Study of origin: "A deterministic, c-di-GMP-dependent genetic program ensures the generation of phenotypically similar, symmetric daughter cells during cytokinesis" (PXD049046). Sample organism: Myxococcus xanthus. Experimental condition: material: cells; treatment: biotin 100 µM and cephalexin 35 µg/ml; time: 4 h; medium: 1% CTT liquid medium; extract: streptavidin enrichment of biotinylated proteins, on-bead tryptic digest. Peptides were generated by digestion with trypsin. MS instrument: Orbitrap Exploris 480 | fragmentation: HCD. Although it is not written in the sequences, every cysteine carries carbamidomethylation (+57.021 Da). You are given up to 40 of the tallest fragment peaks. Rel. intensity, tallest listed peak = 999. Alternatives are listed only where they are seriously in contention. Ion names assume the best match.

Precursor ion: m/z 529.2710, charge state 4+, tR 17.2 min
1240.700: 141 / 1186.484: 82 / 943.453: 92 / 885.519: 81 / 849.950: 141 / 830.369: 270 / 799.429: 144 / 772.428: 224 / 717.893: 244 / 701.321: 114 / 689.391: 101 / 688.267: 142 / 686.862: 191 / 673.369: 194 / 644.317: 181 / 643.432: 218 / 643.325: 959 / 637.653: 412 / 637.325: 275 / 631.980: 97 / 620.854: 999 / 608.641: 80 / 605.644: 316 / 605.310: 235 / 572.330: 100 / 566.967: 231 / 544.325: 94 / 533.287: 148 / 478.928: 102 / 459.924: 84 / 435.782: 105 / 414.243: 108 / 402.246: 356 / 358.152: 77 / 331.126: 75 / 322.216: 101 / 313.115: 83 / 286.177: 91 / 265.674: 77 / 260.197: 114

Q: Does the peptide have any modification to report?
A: No modifications to list.

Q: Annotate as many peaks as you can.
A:
- y12²⁺, 620.854
- y18³⁺, 643.325
- y4, 402.246
- y17³⁺ 13C, 605.644
- y14²⁺, 717.893
- y17³⁺, 605.310
- y16³⁺, 566.967
- y6, 643.432
- y15³⁺, 533.287
- y15²⁺, 799.429
- y16²⁺, 849.950
- y12, 1240.700
- y12³⁺, 414.243
- y8²⁺, 435.782
- y14³⁺, 478.928
- y13²⁺, 689.391
- y6²⁺, 322.216
- y11²⁺, 572.330
- y13³⁺, 459.924
- int(NDT-H2O), 313.115
- int(YGH), 358.152
- y5²⁺, 265.674
- int(NDT), 331.126

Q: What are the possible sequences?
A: SVNDTYGHPTGDQVLKGVAR
Assignment confidence: 99%
Next best: n/a

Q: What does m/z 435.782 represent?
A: The ion observed at m/z 435.782 is y8²⁺. It represents the last 8 residues (QVLKGVAR), charge 2+.

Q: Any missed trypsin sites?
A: The sequence shows 1: after K16.